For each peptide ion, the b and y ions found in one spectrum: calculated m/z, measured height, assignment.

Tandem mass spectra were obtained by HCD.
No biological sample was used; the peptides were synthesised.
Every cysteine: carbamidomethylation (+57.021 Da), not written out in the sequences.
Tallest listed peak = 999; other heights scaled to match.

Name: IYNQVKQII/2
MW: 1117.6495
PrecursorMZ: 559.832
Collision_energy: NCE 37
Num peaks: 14
132.102 999 y1
245.186 272 y2
277.155 885 b2
373.245 123 y3
391.198 381 b3
501.340 772 y4
519.256 577 b4
600.408 218 y5
618.325 519 b5
728.466 60 y6
746.420 143 b6
842.509 136 y7
874.478 929 b7
987.562 73 b8

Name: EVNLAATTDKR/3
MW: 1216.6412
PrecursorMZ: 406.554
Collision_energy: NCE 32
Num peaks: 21
152.111 9 y2 2+
175.119 243 y1
209.624 6 y3 2+
229.118 61 b2
260.148 77 y4 2+
303.214 999 y2
310.672 350 y5 2+
343.161 32 b3
346.190 388 y6 2+
381.709 397 y7 2+
418.241 136 y3
438.251 120 y8 2+
456.245 14 b4
495.272 45 y9 2+
519.289 316 y4
527.282 7 b5
544.807 6 y10 2+
620.336 526 y5
691.373 555 y6
762.410 550 y7
875.495 15 y8

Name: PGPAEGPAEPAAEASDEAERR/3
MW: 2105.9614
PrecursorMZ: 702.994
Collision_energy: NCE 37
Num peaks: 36
155.081 559 b2
166.114 93 y2 2+
175.119 272 y1
252.134 159 b3
266.154 82 y4 2+
323.171 243 b4
330.675 95 y5 2+
331.220 131 y2
388.188 14 y6 2+
431.704 22 y7 2+
452.214 140 b5
460.263 56 y3
467.223 105 y8 2+
509.235 27 b6
531.300 74 y4
531.744 15 y9 2+
567.263 48 y10 2+
602.781 31 y11 2+
651.308 907 y12 2+
660.342 180 y5
677.325 21 b8
715.829 122 y13 2+
751.348 99 y14 2+
775.369 22 y6
799.874 472 y15 2+
806.368 73 b9
828.385 999 y16 2+
862.401 31 y7
892.906 379 y17 2+
928.424 369 y18 2+
933.438 81 y8
976.951 71 y19 2+
1005.462 187 y20 2+
1062.481 25 y9
1301.608 119 y12
1430.651 14 y13

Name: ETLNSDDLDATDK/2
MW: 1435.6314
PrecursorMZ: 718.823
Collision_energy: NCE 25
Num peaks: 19
147.113 52 y1
231.098 304 b2
262.140 178 y2
344.182 67 b3
363.187 215 y3
434.225 229 y4
458.225 61 b4
545.257 33 b5
547.236 138 y10 2+
549.251 319 y5
603.778 247 y11 2+
654.302 64 y12 2+
662.336 164 y6
775.310 20 b7
777.362 303 y7
892.389 466 y8
979.421 951 y9
1093.464 999 y10
1206.548 368 y11

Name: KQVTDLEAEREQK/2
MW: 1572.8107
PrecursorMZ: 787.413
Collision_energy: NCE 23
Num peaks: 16
275.171 89 y2
356.229 58 b3
560.315 99 y4
572.304 183 b5
659.336 96 y11 2+
689.358 59 y5
714.360 369 b12 2+
723.365 999 y12 2+
760.395 150 y6
814.430 67 b7
889.437 57 y7
1002.521 250 y8
1014.510 53 b9
1117.548 80 y9
1218.596 189 y10
1317.664 170 y11

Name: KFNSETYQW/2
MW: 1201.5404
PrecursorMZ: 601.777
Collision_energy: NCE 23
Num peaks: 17
205.097 999 y1
276.171 23 b2
333.156 241 y2
354.172 20 b6 2+
390.214 54 b3
435.703 60 b7 2+
477.246 34 b4
496.219 48 y3
499.733 79 b8 2+
597.267 37 y4
606.288 144 b5
707.336 328 b6
726.309 7 y5
813.341 11 y6
870.399 492 b7
927.384 6 y7
998.458 901 b8

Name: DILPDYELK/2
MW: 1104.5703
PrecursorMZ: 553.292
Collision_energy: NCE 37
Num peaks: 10
147.113 111 y1
229.118 818 b2
260.197 270 y2
342.202 28 b3
382.695 229 y6 2+
389.239 84 y3
552.303 374 y4
667.330 239 y5
764.383 999 y6
877.467 250 y7

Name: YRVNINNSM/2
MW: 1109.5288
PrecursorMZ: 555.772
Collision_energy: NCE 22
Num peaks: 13
150.058 519 y1
237.090 671 y2
320.172 154 b2
351.133 150 y3
419.240 98 b3
437.730 361 b7 2+
465.176 264 y4
481.246 999 b8 2+
533.283 246 b4
646.367 728 b5
760.410 640 b6
874.453 938 b7
961.485 720 b8